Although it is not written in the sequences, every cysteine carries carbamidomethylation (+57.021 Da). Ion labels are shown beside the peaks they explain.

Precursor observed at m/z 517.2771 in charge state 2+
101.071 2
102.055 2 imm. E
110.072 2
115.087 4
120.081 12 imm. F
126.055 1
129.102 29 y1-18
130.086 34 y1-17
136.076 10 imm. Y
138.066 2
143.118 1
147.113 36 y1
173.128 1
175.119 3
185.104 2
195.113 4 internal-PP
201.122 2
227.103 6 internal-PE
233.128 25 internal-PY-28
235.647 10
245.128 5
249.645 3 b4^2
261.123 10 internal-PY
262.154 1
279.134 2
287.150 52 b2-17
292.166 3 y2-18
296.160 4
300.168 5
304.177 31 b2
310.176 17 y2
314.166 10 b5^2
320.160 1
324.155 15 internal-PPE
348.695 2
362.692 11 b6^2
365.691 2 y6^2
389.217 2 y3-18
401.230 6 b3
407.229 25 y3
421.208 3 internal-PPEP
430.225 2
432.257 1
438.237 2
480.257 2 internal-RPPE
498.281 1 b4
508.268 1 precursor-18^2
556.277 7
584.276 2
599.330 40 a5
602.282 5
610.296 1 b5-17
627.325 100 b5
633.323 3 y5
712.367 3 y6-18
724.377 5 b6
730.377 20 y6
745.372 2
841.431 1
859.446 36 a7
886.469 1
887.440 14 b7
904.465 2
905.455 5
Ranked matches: {"FRPPEPYK": "99%"}
Modifications: none; Formula: C50H72N12O12; Calculated monoisotopic mass: 1032.5393 Da; Explained intensity: 88%; Backbone bonds with an ion: 6 of 7; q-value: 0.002; Termini: one end was not made by the enzyme; Residues the ladder does not order: F1-R2

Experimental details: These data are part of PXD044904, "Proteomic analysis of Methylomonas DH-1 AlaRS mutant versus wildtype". The sample was obtained from Methylomonas sp. Sample details: strain: DH-1; material: cells; medium: nitrate mineral salts medium with 20% methane. Enzymatic digestion was performed using trypsin. The fragmentation method was HCD, and the measurements were made on Q Exactive Plus.